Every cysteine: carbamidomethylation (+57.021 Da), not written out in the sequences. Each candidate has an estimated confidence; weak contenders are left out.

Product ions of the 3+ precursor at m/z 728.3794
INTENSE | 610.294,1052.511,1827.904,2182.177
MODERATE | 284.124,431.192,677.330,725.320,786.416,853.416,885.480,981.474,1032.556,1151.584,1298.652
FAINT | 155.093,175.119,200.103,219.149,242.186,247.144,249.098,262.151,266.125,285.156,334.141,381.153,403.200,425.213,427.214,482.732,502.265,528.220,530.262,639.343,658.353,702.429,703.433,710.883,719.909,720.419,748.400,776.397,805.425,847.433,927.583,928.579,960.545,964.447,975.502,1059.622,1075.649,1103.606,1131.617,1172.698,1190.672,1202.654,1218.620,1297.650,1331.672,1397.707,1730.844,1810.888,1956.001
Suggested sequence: GGIKPGEFVFVAQKDGQYSR 99%
Molecular formula: C99H151N27O29
Intensity explained: 74%
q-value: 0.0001
Interpreted peaks: 1827.904 -> y16+, 1052.511 -> y9+, 610.294 -> y5+, 1298.652 -> y11+, 725.320 -> y6+, 853.416 -> y7+, 981.474 -> y8+, 885.480 -> b9+, 1151.584 -> y10+, 431.192 -> internal PGEF, 786.416 -> b8+, 1032.556 -> b10+, 284.124 -> internal PGE, 677.330 -> internal PGEFVF, 530.262 -> internal PGEFV, 175.119 -> y1+, 1956.001 -> y17+, 242.186 -> internal IK, 1810.888 -> y16-NH3+, 247.144 -> b6-NH3++, 964.447 -> y8-NH3+, 427.214 -> y7++, 200.103 -> internal AQ, 639.343 -> b7+, 425.213 -> y3+, 1131.617 -> b11+, 482.732 -> y8-NH3++, 262.151 -> y2+, 1202.654 -> b12+, 1730.844 -> y15+, 1397.707 -> y12+, 334.141 -> internal GEF

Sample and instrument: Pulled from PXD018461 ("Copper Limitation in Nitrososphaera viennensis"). Sample: Nitrososphaera viennensis EN76. Experimental condition: strain: EN76; material: cells; treatment: copper limitation (TETA chelator); time: 13 days; extract: TRIzol protein extract. Enzyme used for proteolysis: trypsin. Acquisition was done on Q Exactive Plus. Fragment peaks have been charge-reduced to 1+ wherever their charge could be determined.